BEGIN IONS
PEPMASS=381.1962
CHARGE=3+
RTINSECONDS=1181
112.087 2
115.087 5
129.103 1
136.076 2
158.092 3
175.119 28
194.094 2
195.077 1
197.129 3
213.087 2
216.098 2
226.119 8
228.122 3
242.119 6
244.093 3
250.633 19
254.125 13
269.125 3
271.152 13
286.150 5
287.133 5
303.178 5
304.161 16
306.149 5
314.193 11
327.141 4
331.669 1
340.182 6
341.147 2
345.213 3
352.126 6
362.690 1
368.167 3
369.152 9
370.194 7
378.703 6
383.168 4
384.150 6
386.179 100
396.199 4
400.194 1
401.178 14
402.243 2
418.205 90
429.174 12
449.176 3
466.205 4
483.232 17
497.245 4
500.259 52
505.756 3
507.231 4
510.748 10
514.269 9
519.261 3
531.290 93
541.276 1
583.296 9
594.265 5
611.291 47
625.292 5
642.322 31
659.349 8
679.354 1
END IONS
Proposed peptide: NRDPQLNER
Match probability: 99%
Modifications: none; Formula: C45H76N18O17; Calculated monoisotopic mass: 1140.5636 Da; Mass error: +2.8 ppm; Intensity explained: 76%; Bond coverage: 8 of 8; Protein's organism: Homo sapiens
Marked peaks: 175.12: y1, 304.16: y2, 418.21: y3, 531.29: y4, 659.35: y5, 378.70: y6^2+, 514.27: y8^2+, 271.15: b2, 386.18: b3, 483.23: b4, 242.12: b4^2+, 611.29: b5, 306.15: b5^2+, 362.69: b6^2+, 158.09: y1-NH3, 286.15: y2-H2O, 287.13: y2-NH3, 400.19: y3-H2O, 401.18: y3-NH3, 642.32: y5-NH3, 370.19: y6-NH3^2+, 505.76: y8-NH3^2+, 254.13: b2-NH3, 368.17: b3-H2O, 369.15: b3-NH3, 466.21: b4-NH3, 594.27: b5-NH3, 583.30: a5, 213.09: internal DP, 216.10: internal NE-CO, 226.12: internal PQ, 244.09: internal NE, 341.15: internal DPQ, 497.25: internal RDPQ, 112.09: immonium R-NH3

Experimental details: Material from Homo sapiens was analysed. The digest was prepared with trypsin. MS/MS fragmentation: HCD.